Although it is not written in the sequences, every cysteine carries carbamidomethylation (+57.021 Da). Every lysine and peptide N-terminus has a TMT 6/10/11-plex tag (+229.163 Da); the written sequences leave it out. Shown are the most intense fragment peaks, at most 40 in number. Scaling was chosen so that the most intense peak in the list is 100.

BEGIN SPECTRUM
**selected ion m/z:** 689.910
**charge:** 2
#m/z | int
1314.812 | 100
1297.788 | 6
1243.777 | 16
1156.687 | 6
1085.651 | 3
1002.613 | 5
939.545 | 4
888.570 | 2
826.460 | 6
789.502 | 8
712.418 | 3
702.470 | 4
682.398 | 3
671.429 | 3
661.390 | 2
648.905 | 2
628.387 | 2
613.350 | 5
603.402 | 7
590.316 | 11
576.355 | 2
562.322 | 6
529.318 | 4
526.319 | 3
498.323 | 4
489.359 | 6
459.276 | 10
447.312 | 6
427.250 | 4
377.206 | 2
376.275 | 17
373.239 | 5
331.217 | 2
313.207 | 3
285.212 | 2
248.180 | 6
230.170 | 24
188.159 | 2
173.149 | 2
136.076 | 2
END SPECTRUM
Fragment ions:
376.275,y1 +K
489.359,y2 +I
603.402,y3 +N
702.470,y4 +V
789.502,y5 +S
888.570,y6 +V
1002.613,y7 +N
377.206,b1 +M[Oxidation]
590.316,b3 +NV
427.250,b2-CH4SO
526.319,b3-CH4SO
613.350,b4-CH4SO
712.418,b5-CH4SO
826.460,b6-CH4SO
939.545,b7-CH4SO
562.322,a3
230.170,intact tag
Matches:
  M[Oxidation]NVSVNIK [confident]
Modified residues: oxidation on M1; Theoretical neutral mass: 1377.8056 Da; Explained intensity: 38%; Order not shown by the fragments: none

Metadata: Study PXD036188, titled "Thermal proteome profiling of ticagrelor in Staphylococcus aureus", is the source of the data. The sample analysed here came from Staphylococcus aureus. Cells or lysate treated with ticagrelor doses, heated across a temperature range; soluble protein collected, processed by modified SP3, trypsin-digested, TMT-labelled, analysed by shotgun LC-MS/MS on a Q Exactive Orbitrap. Experimental condition: tmt mix: ticagrelor doses and temperatures (2D thermal proteome profiling). Proteolytic enzyme: trypsin. Instrument of acquisition: Q Exactive.